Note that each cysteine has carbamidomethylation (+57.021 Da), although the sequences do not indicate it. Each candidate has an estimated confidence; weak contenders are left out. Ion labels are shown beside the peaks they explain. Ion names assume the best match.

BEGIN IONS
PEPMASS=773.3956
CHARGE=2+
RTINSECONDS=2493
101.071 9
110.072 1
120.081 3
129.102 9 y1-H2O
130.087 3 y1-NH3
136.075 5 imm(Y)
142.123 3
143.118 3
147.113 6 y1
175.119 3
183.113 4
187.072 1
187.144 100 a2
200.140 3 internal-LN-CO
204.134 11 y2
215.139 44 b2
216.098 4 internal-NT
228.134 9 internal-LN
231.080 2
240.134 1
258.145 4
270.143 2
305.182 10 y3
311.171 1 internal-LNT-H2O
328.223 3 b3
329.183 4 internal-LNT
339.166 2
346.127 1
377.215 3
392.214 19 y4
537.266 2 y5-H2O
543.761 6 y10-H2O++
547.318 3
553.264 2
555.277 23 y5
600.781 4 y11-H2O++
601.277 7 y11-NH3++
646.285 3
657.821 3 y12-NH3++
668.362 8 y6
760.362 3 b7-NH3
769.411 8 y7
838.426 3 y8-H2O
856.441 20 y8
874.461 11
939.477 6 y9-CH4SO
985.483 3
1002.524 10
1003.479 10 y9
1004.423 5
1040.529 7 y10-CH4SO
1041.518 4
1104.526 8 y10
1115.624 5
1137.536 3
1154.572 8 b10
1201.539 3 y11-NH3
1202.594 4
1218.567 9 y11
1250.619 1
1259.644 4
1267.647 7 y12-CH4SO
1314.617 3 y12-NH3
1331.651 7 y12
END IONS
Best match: TILNTM[+15.9949]STIYSTGK
Confidence in the match: firm, 99%
PTMs: oxidation on M6
Monoisotopic mass: 1544.7756 Da
Matched intensity: 79%
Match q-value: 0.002
Source protein: Angiotensin-converting enzyme 2 (ACE2, Q9BYF1)
Taxon: Homo sapiens
Order not shown by the fragments: T1-I2

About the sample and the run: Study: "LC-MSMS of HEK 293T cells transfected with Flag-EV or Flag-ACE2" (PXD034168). Organism(s): Homo sapiens. Affinity purification–mass spectrometry to identify proteins interacting with the SARS-CoV-2 entry receptor ACE2. HEK293T cells were transfected with Flag-tagged ACE2 or Flag empty vector, lysates were immunoprecipitated with anti-FLAG beads, and the whole gel lane was analysed in two replicates per condition. Conditions of this sample: strain: HEK293T; material: cell lysate; genotype: Flag-ACE2 overexpression; treatment: bait: Flag-ACE2; extract: anti-FLAG M2 immunoprecipitation, whole gel lane. The digest was prepared with trypsin. Mass spectrometer Q Exactive HF, fragmentation HCD.